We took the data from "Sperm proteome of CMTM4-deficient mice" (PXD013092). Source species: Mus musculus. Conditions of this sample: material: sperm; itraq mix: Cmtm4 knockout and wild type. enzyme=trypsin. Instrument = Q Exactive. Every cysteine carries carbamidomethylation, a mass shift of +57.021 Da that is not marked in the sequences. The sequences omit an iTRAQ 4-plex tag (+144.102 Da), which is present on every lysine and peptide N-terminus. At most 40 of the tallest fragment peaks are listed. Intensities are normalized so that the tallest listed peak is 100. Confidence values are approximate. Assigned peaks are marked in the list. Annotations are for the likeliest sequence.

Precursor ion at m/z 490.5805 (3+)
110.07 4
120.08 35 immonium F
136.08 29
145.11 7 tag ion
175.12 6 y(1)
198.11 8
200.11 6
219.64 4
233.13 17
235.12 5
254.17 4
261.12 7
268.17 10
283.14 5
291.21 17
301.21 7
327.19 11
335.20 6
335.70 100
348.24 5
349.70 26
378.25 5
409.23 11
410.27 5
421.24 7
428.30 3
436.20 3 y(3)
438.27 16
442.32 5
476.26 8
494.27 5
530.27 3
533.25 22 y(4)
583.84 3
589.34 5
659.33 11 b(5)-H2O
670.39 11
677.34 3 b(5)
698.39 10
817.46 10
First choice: TGTWSFLPTCR (prob. 90%)
Modifications: only the fixed ones; Precursor error: -3.9 ppm; Share of listed intensity explained: 19%; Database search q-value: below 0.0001; Residues whose order the peaks leave open: T1-S5, F6-L7, T9-C10